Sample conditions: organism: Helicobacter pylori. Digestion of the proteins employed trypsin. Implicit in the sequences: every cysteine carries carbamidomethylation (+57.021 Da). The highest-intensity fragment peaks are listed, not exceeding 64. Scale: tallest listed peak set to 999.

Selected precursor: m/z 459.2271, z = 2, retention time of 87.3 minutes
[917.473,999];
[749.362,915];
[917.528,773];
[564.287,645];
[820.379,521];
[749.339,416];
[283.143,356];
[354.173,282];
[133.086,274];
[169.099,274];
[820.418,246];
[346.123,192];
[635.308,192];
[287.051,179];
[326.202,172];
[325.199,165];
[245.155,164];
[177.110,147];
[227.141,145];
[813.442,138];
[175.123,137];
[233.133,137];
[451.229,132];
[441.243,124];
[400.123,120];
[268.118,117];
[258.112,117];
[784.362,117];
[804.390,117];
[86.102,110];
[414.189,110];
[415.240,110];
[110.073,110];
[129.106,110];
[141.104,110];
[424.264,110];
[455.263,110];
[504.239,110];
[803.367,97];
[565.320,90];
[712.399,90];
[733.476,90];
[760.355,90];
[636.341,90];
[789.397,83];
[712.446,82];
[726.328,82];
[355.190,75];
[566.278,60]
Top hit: PANAPYER - confident
Chemical formula: C40H60N12O13; Precursor mass error: -0.7 ppm; Intensity explained: 34%; Measured neutral mass: 916.440 Da
Peak identities:
749.362	y6
564.287	y4
820.379	y7
283.143	b3
354.173	b4
169.099	b2
635.308	y5
451.229	b5
141.104	a2
803.367	y7-NH3